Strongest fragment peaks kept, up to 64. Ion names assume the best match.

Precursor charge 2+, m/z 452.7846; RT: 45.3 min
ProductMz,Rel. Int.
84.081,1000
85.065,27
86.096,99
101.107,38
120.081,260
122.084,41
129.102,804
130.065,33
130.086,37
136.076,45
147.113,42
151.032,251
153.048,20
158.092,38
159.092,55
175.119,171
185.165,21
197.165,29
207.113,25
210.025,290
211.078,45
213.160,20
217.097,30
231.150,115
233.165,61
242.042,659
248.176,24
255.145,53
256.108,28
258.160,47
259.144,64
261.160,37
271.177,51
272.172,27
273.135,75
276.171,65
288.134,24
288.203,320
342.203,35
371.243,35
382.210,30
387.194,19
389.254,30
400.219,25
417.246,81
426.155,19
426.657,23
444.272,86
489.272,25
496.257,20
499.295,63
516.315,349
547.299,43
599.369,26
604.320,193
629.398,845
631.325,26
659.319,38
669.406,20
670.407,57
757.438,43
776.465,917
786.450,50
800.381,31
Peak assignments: 175.119: y1 +R, 288.203: y2 +L, 417.246: y3 +E, 516.315: y4 +V, 629.398: y5 +I, 776.465: y6 +F, 276.171: b2 +KF, 389.254: b3 +I, 158.092: y1-17, 271.177: y2-17, 400.219: y3-17, 258.160: b2-18, 259.144: b2-17, 371.243: b3-18, 101.107: a1, 248.176: a2, 444.272: precursor-17^2+, 185.165: int(IV-28), 213.160: int(IV), 233.165: int(FI-28), 261.160: int(FI), 342.203: int(IVE), 489.272: int(FIVE), 84.081: imm. K-17, 86.096: imm. L/I, 120.081: imm. F
Hits:
1. KFIVELR, 99%
Theoretical neutral mass: 903.5542 Da
Backbone bonds with an ion: 6 of 6
Neutral mass: 903.555 Da
Order taken from the database: none

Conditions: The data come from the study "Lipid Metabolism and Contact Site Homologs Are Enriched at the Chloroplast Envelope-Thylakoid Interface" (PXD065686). organism=Lathyrus oleraceus. Recorded for this sample: material: chloroplast membrane fraction; extract: sucrose gradient membrane fraction, in-gel tryptic digest. Digestion was done with trypsin. Data acquired on Orbitrap Eclipse.